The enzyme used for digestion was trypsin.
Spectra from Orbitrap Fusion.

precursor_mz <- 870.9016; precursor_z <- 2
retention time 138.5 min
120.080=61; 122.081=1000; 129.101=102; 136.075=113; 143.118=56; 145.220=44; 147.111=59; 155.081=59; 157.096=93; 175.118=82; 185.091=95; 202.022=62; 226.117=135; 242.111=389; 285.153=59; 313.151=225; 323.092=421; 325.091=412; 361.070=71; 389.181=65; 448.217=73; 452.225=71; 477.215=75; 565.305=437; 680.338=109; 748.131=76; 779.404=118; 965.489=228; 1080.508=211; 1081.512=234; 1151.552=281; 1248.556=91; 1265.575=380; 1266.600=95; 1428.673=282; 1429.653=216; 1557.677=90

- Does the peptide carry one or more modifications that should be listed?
  The answer is no.

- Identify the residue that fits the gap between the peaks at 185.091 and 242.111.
  That is a gap of 57.020, so it matches glycine (G) (residue mass 57.021).

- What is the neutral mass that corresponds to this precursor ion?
  In daltons, 1739.789, from (m/z − 1.00728) × 2.

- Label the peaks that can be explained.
  175.118: y1 +R, 452.225: y3 +YN, 565.305: y4 +L, 680.338: y5 +D, 779.404: y6 +V, 965.489: y7 +W, 1080.508: y8 +D, 1151.552: y9 +A, 1265.575: y10 +N, 1428.673: y11 +Y, 185.091: b2 +SP, 242.111: b3 +G, 313.151: b4 +A, 1248.556: y10-NH3, 157.096: a2, 285.153: a4, 155.081: int. PG, 226.117: int. PGA, 389.181: int. PGAY, 136.075: immonium Y, 1081.512: y8+i

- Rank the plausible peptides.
  SPGAYNADWVDLYNR, probability 0.99

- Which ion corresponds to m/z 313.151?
  The ion at m/z 313.151 is b4, corresponding to the first 4 residues (SPGA), charge 1+.

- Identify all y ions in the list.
  y1, y3, y4, y5, y6, y7, y8, y9, y10 and y11.